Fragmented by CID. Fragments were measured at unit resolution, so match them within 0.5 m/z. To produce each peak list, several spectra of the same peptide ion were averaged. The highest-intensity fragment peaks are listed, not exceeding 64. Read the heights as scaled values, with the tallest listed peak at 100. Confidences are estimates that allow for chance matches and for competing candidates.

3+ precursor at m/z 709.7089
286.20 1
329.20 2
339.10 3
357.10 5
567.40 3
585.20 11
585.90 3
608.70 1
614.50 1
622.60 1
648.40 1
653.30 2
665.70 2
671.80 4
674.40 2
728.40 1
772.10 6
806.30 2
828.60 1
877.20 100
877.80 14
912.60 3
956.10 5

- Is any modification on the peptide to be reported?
  Negative.

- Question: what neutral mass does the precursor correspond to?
  2126.105 Da = 3 × (m/z − 1.00728).

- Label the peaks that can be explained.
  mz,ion
772.10,y13²⁺
877.20,y15²⁺ +PL
912.60,y16²⁺ +A
956.10,y17²⁺ +S
585.20,b6
806.30,b15²⁺
357.10,b4-H2O
567.40,b6-H2O

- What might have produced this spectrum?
  ESSAPLSLVTDFLLHSWPK
Match probability: 99%
Other candidates: nothing close

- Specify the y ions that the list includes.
  y13, y15, y16 and y17.